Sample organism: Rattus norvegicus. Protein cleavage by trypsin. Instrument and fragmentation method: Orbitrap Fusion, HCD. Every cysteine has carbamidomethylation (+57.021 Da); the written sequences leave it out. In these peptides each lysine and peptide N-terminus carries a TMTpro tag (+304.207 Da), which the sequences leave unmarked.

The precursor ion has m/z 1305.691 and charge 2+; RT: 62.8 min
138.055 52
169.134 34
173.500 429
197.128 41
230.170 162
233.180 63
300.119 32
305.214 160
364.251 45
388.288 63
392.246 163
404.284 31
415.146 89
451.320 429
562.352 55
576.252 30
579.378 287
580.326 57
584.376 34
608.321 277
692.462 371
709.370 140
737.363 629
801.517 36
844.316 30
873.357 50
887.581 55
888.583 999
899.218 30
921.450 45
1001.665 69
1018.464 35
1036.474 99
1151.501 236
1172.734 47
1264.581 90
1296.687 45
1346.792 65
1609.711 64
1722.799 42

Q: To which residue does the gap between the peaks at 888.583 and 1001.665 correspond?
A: It works out to 113.082, which fits leucine or isoleucine (L/I) (residue mass 113.084).

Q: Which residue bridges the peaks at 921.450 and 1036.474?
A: Gap: 115.024 | Match: aspartate (D) | Residue mass: 115.027

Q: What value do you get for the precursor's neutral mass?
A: That works out to 2609.367 Da: (m/z − 1.00728) × 2.

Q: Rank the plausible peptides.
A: {"SSEEPSDDISSGNIPVLQK": "99%"}

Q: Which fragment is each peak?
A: PV-CO internal (169.134), PV internal (197.128), PSD internal (300.119), whole tag (305.214), a1 (364.251), b1 (392.246), PSDD internal (415.146), y1 (451.320), y2-NH3 (562.352), y2 (579.378), a3 (580.326), b3 (608.321), y3 (692.462), a4 (709.370), b4 (737.363), y5 (888.583), b6 (921.450), y6 (1001.665), b7-H2O (1018.464), b7 (1036.474), b8 (1151.501), y8 (1172.734), b9 (1264.581), prec-H2O²⁺ (1296.687), y10 (1346.792), b13 (1609.711), b14 (1722.799)

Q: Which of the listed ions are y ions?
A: y1, y2, y3, y5, y6, y8 and y10.

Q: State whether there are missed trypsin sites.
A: It has none.

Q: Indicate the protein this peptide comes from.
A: E3 ubiquitin-protein ligase MIB1 (Mib1, D3ZUV2), residues 918 to 936.

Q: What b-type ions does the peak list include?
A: b1, b3, b4, b6, b7, b8, b9, b13 and b14.